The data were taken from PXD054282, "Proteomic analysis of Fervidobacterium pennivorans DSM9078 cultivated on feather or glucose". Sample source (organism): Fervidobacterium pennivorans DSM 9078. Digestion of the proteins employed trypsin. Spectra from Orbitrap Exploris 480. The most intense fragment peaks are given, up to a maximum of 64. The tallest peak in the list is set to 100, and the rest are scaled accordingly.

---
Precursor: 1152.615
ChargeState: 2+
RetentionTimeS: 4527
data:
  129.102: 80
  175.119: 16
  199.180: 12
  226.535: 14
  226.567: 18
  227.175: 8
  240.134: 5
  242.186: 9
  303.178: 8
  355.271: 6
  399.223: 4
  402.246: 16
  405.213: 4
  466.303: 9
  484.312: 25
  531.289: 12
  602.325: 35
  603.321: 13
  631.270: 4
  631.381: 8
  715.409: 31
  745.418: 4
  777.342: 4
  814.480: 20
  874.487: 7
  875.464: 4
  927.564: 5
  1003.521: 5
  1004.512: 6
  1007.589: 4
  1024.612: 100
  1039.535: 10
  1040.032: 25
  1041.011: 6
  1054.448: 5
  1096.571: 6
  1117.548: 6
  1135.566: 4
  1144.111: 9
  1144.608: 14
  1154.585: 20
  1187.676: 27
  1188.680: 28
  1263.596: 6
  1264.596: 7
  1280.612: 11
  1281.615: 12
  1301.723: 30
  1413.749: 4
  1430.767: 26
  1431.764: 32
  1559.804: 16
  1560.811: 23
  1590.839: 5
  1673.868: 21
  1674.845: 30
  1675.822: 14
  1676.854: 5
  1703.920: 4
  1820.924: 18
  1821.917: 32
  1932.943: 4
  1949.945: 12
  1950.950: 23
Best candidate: ILKEFNEENYPIVIAEVQR (secure, 99%)
Modifications: none | Theoretical neutral mass: 2303.2161 Da | Matched intensity: 71% | Bond coverage: 17 of 18 | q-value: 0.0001 | Protein match: Tetratricopeptide repeat protein (Ferpe_1284, H9UCX1) | Species: Fervidobacterium pennivorans | Observed mass: 2303.215 Da | Residues the ladder does not order: none
Identified fragments: 175.119 (y1 +R), 303.178 (y2 +Q), 402.246 (y3 +V), 531.289 (y4 +E), 602.325 (y5 +A), 715.409 (y6 +I), 814.480 (y7 +V), 927.564 (y8 +I), 1024.612 (y9 +P), 1187.676 (y10 +Y), 1301.723 (y11 +N), 1430.767 (y12 +E), 1559.804 (y13 +E), 1673.868 (y14 +N), 1820.924 (y15 +F), 1949.945 (y16 +E), 1039.535 (y17^2 +K), 227.175 (b2 +IL), 355.271 (b3 +K), 484.312 (b4 +E), 631.381 (b5 +F), 745.418 (b6 +N), 1003.521 (b8 +EE), 1117.548 (b9 +N), 1280.612 (b10 +Y), 1007.589 (y9-NH3), 1413.749 (y12-NH3), 1932.943 (y16-NH3), 466.303 (b4-H2O), 1263.596 (b10-NH3), 199.180 (a2), 1144.111 (precursor-NH3^2), 242.186 (LK internal), 405.213 (KEF internal), 1144.608 (precursor-NH3^2 iso1), 1188.680 (y10 iso1), 1264.596 (b10-NH3 iso1), 1281.615 (b10 iso1), 1431.764 (y12 iso1), 1560.811 (y13 iso1), 1821.917 (y15 iso1), 1950.950 (y16 iso1)